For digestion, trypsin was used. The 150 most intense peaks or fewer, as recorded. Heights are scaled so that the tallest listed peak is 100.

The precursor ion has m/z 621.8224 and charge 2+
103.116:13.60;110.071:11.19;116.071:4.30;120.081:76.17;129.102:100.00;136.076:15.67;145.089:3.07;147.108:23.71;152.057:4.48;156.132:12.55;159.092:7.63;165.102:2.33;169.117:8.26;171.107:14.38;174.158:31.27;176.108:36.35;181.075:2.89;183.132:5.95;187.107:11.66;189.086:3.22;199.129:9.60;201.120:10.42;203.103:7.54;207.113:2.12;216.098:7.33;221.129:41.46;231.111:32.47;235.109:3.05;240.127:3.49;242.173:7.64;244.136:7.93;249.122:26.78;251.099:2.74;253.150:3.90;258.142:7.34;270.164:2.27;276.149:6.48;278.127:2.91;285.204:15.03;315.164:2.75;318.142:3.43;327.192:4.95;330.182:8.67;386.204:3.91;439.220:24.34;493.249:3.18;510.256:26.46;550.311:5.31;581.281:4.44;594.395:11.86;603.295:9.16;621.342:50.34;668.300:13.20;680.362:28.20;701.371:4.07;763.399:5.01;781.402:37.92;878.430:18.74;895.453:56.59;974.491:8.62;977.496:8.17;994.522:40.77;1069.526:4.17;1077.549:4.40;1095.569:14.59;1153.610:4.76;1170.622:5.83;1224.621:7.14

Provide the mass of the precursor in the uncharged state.
The value is 1241.630 Da, the product of (m/z − 1.00728) and 2.

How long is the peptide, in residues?
11 residues.

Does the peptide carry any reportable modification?
None to report.

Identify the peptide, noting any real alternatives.
1. FTVNTGIAYEK (prob. 0.99)

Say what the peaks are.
[(439.220, "y3"), (510.256, "y4"), (680.362, "y6"), (781.402, "y7"), (895.453, "y8"), (994.522, "y9"), (1095.569, "y10"), (249.122, "b2"), (129.102, "y1-18"), (258.142, "y2-18"), (763.399, "y7-18"), (878.430, "y8-17"), (977.496, "y9-17"), (1077.549, "y10-18"), (231.111, "b2-18"), (330.182, "b3-18"), (221.129, "a2"), (207.113, "internal-AY-28"), (216.098, "internal-NT"), (235.109, "internal-AY"), (315.164, "internal-TVN"), (386.204, "internal-NTGI"), (120.081, "Imm-F"), (136.076, "Imm-Y")]